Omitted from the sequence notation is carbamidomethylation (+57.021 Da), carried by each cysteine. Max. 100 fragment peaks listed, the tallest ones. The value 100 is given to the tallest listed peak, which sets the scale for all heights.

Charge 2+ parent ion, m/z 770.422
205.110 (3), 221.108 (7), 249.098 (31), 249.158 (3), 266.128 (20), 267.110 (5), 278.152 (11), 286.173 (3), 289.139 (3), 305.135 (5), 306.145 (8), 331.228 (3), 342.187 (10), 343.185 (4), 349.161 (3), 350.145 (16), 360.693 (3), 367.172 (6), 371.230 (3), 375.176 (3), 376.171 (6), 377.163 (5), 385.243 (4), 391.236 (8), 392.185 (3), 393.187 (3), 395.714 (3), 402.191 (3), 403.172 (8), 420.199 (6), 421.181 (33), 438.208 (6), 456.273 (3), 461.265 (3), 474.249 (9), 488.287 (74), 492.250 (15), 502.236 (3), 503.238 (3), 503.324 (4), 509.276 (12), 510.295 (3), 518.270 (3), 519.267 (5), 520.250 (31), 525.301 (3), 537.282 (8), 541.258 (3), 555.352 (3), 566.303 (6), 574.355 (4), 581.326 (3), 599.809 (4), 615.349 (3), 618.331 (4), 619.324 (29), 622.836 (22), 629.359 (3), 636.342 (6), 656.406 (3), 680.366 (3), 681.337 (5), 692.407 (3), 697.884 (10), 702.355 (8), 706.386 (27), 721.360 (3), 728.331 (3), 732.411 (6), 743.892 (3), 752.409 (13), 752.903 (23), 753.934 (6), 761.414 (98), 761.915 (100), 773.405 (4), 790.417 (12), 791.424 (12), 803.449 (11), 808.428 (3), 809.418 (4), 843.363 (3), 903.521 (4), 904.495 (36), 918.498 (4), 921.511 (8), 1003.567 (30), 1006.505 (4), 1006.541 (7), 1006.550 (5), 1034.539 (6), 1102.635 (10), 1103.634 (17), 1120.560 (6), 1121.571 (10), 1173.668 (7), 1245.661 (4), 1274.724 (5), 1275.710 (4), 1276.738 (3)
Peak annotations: 278.15 y(2) +MK | 391.24 y(3) +L | 488.29 y(4) +P | 619.32 y(5) +M | 732.41 y(6) +I | 803.45 y(7) +A | 904.50 y(8) +T | 1003.57 y(9) +V | 1102.64 y(10) +V | 1173.67 y(11) +A | 1274.72 y(12) +T | 706.39 y(13)++ +H | 266.13 b(2) +QH | 367.17 b(3) +T | 438.21 b(4) +A | 537.28 b(5) +V | 636.34 b(6) +V | 808.43 b(8) +TA | 921.51 b(9) +I | 461.27 b(9)++ | 629.36 y(12)-NH3++ | 697.88 y(13)-NH3++ | 249.10 b(2)-NH3 | 349.16 b(3)-H2O | 350.15 b(3)-NH3 | 420.20 b(4)-H2O | 421.18 b(4)-NH3 | 519.27 b(5)-H2O | 520.25 b(5)-NH3 | 618.33 b(6)-H2O | 360.69 b(7)-NH3++ | 790.42 b(8)-H2O | 395.71 b(8)-H2O++ | 1034.54 b(10)-H2O | 518.27 b(10)-NH3++ | 566.30 b(11)-H2O++ | 1245.66 b(12)-NH3 | 622.84 b(12)-H2O++ | 761.41 prec-H2O++ | 761.92 prec-NH3++ | 286.17 internal TAI | 371.23 internal TAVV | 385.24 internal VTAI
Shortlist:
1. QHTAVVTAIMPLMK (0.99)
PTMs: none
Formula: C68H118N18O18S2
Intensity explained: 69%
Bond coverage: 12 of 13
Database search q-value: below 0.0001
From protein: Ketol-acid reductoisomerase (NADP(+)) (ilvC, A0A444VYI4)
Precursor neutral mass: 1538.829 Da
Likely interfering peptide: AAYLDSGTWATAAIK/2 at m/z 769.89, with 306.15 b(3) | 574.36 y(6) | 918.50 y(9) | 1120.56 y(11)

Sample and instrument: Biological source: Flavobacterium sp. F52. Recorded for this sample: material: whole cells; medium: minimal A medium with glucose. Proteolysis was carried out with trypsin. The experiment used Orbitrap Fusion as its mass spectrometer.